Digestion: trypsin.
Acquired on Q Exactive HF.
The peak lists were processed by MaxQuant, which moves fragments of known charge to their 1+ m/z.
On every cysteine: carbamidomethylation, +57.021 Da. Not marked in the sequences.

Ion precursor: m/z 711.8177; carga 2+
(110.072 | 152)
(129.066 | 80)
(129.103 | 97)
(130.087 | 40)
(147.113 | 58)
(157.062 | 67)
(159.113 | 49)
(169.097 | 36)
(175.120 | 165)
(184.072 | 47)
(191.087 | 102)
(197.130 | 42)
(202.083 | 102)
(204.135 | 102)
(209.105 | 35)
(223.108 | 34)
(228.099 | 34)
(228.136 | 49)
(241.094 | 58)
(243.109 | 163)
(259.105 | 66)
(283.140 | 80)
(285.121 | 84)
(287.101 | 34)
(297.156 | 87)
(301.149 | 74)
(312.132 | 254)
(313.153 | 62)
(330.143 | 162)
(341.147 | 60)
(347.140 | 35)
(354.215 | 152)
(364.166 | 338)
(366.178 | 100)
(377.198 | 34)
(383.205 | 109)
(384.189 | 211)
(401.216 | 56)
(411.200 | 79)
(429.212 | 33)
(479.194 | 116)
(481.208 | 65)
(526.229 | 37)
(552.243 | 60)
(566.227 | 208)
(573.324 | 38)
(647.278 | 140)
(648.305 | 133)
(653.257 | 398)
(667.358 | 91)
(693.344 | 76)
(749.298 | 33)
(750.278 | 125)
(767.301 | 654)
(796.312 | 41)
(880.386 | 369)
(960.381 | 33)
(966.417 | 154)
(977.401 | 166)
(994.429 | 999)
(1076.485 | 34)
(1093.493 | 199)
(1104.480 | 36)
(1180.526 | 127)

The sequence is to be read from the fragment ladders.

The 2+ precursor ion, m/z 711.8177, has neutral mass 1421.621 Da.

In the y series, reading runs from the C-terminus and begins at water plus a proton (19.018):
y1 147.113: +128.095 = K
y2 204.135: +57.022 = G
y3 364.166: +160.031 = C(+57.02)
y4 479.194: +115.028 = D
y5 566.227: +87.033 = S
y6 653.257: +87.030 = S
y7 767.301: +114.044 = N
y8 880.386: +113.085 = L/I
y9 994.429: +114.043 = N
y10 1093.493: +99.064 = V
y11 1180.526: +87.033 = S
Interval from the last y ion to the full peptide (MH+): 242.10 = perhaps N + Q (order unknown)

b fragments, read from the N-terminus, starting with one proton (1.007):
b? 129.066: +128.059 = perhaps Q, or A + G (order unknown)
b? 243.109: +114.043 = N
b? 330.143: +87.034 = S
b? 429.212: +99.069 = V

These singly charged ions give only part of the sequence: <128.059>NSVNLNSSDCGK. L is written for L/I.

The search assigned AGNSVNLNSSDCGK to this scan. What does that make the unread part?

AG weighs 128.059, for the gap of 128.059.
The peptide's calculated mass is 1421.621 Da.

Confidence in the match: 99%
Peak identities: y1 +K = 147.113; y2 +G = 204.135; y3 +C = 364.166; y4 +D = 479.194; y5 +S = 566.227; y6 +S = 653.257; y7 +N = 767.301; y8 +L = 880.386; y9 +N = 994.429; y10 +V = 1093.493; y11 +S = 1180.526; b2 +AG = 129.066; b3 +N = 243.109; b4 +S = 330.143; b5 +V = 429.212; y1-H2O = 129.103; y1-NH3 = 130.087; y3-NH3 = 347.140; y7-NH3 = 750.278; y9-NH3 = 977.401; b4-H2O = 312.132; b5-H2O = 411.200; b6-NH3 = 526.229; a5 = 401.216; NS-H2O internal = 184.072; NS internal = 202.083; NL internal = 228.136; GNS-H2O internal = 241.094; GNS internal = 259.105; NSV-H2O internal = 283.140; NSV internal = 301.149